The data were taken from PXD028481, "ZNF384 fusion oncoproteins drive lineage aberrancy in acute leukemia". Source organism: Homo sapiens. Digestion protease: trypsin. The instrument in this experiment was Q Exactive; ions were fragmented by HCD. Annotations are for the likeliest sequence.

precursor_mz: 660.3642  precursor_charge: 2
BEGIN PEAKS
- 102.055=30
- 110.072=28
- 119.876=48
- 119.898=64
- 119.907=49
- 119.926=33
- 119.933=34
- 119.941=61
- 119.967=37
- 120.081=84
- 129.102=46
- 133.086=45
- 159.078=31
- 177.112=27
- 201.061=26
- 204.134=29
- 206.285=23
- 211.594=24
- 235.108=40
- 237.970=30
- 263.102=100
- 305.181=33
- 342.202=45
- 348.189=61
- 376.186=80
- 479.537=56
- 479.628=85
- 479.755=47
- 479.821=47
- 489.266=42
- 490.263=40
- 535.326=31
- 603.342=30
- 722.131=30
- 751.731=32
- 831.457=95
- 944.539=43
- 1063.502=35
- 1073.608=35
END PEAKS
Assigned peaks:
204.13: y2
305.18: y3
490.26: y5
603.34: y6
831.46: y8
944.54: y9
263.10: b2
376.19: b3
489.27: b4
129.10: y1-H2O
235.11: a2
348.19: a3
342.20: internal-LLD
120.08: imm F
Possible peptides:
1. [+27.9949]-SFLLDLLNATGK, leaning, 70%
2. S[+27.9949]FLLDLLNATGK, doubtful, 15%
The peaks do not settle the modification site.
Protein match: ATP-dependent RNA helicase DDX3X (DDX3X, O00571)